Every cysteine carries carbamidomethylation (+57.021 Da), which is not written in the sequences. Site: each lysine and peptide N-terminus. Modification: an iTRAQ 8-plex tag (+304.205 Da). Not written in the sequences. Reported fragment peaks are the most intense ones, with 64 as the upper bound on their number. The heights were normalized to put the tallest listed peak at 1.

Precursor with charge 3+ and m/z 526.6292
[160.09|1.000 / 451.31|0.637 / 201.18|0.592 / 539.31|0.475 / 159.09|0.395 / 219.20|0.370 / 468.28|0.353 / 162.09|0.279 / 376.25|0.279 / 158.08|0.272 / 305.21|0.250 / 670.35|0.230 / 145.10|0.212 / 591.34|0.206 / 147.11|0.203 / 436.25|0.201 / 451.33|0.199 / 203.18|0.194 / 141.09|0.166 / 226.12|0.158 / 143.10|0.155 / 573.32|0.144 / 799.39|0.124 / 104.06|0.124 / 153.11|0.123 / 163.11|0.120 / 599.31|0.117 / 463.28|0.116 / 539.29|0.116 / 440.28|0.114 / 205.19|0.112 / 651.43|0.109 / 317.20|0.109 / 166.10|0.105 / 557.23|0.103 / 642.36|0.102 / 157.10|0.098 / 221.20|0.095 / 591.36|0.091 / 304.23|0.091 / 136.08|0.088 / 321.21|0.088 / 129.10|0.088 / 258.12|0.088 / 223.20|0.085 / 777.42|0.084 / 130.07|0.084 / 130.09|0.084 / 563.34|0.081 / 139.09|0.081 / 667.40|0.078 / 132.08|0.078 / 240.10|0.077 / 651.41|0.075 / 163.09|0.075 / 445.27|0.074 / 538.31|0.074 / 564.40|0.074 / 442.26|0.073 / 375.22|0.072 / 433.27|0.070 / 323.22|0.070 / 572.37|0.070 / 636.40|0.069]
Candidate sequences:
1) YAMEQSIK (confidence 0.99)
Modified residues: only the fixed ones; Formula: C56[13C]14H116N16[15N]2O20S; Theoretical neutral mass: 1576.8744 Da; Explained intensity: 22%; Cleavages seen: 7 of 7; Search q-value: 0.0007; Taxon: Mus musculus; Residues whose order the peaks leave open: none
Fragment annotation:
[160.09|1.000 unassigned / 451.31|0.637 y1+ / 201.18|0.592 unassigned / 539.31|0.475 b2+ / 159.09|0.395 unassigned / 219.20|0.370 unassigned / 468.28|0.353 b1+ / 162.09|0.279 unassigned / 376.25|0.279 unassigned / 158.08|0.272 unassigned / 305.21|0.250 unassigned / 670.35|0.230 b3+ / 145.10|0.212 unassigned / 591.34|0.206 unassigned / 147.11|0.203 unassigned / 436.25|0.201 unassigned / 451.33|0.199 unassigned / 203.18|0.194 unassigned / 141.09|0.166 unassigned / 226.12|0.158 unassigned / 143.10|0.155 unassigned / 573.32|0.144 unassigned / 799.39|0.124 b4+ / 104.06|0.124 Imm-M / 153.11|0.123 unassigned / 163.11|0.120 unassigned / 599.31|0.117 unassigned / 463.28|0.116 unassigned / 539.29|0.116 unassigned / 440.28|0.114 a1+ / 205.19|0.112 unassigned / 651.43|0.109 y3+ / 317.20|0.109 unassigned / 166.10|0.105 unassigned / 557.23|0.103 unassigned / 642.36|0.102 a3+ / 157.10|0.098 unassigned / 221.20|0.095 unassigned / 591.36|0.091 unassigned / 304.23|0.091 unassigned / 136.08|0.088 unassigned / 321.21|0.088 unassigned / 129.10|0.088 unassigned / 258.12|0.088 unassigned / 223.20|0.085 unassigned / 777.42|0.084 unassigned / 130.07|0.084 unassigned / 130.09|0.084 unassigned / 563.34|0.081 unassigned / 139.09|0.081 unassigned / 667.40|0.078 unassigned / 132.08|0.078 unassigned / 240.10|0.077 unassigned / 651.41|0.075 unassigned / 163.09|0.075 unassigned / 445.27|0.074 unassigned / 538.31|0.074 unassigned / 564.40|0.074 y2+ / 442.26|0.073 unassigned / 375.22|0.072 unassigned / 433.27|0.070 unassigned / 323.22|0.070 unassigned / 572.37|0.070 unassigned / 636.40|0.069 unassigned]

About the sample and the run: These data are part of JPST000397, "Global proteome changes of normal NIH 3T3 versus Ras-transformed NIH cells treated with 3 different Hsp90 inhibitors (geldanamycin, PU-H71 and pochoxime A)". Organism(s): Mus musculus. Conditions of this sample: material: cultured fibroblast cells; time: 24 h treatment; medium: DMEM with 10% fetal bovine serum; mixed in run: normal NIH-3T3 and Ras-transformed NIH-3T3 cells treated with vehicle (DMSO), geldanamycin, PU-H71 or pochoxime A. Enzyme used for proteolysis: trypsin. Mass spectrometer used: TripleTOF 5600.